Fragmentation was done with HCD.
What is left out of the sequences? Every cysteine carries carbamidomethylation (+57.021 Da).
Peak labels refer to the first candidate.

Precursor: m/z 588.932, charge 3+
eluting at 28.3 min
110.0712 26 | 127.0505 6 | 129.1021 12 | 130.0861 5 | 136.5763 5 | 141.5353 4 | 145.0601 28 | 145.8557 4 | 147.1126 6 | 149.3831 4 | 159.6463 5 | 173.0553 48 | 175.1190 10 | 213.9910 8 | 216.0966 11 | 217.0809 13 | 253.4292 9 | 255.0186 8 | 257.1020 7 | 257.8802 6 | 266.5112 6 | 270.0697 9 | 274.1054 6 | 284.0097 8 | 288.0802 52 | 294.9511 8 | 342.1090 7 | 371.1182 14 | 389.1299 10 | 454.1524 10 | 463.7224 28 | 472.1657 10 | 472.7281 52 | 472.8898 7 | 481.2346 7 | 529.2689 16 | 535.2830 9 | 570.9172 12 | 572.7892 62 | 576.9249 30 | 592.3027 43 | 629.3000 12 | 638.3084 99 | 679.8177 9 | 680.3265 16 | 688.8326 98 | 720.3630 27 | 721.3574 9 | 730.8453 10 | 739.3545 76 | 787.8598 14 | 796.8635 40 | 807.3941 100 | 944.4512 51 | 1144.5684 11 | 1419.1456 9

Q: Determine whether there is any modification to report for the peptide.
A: Negative.

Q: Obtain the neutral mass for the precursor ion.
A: Result 1763.774 Da; calc: (m/z − 1.00728) × 3.

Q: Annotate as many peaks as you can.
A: 110.0712 (imm H); 145.0601 (a2); 173.0553 (b2); 175.1190 (y1); 216.0966 (int SQ); 217.0809 (int DT); 270.0697 (b3-H2O); 274.1054 (int GDT); 288.0802 (b3); 371.1182 (b4-H2O); 389.1299 (b4); 463.7224 (y9-H2O 2+); 472.1657 (b5-H2O); 472.7281 (y9 2+); 529.2689 (y10 2+); 535.2830 (y5); 572.7892 (y11 2+); 592.3027 (y6); 629.3000 (y12-H2O 2+); 638.3084 (y12 2+); 688.8326 (y13 2+); 720.3630 (y7); 730.8453 (y14-NH3 2+); 739.3545 (y14 2+); 787.8598 (y15-H2O 2+); 796.8635 (y15 2+); 807.3941 (y8); 944.4512 (y9); 1144.5684 (y11)

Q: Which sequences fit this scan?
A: DGDTTMSLHSQGSATTR - 99%

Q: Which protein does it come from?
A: C-type lectin domain family 1 member A (CLEC1A, Q8NC01), residues 15 to 31.

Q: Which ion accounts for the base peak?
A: For m/z 807.3941, the assignment is y8: the last 8 residues (SQGSATTR), charge 1+.

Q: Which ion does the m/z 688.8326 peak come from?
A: mz=688.8326; ion=y13 2+; description=the last 13 residues (TMSLHSQGSATTR), charge 2+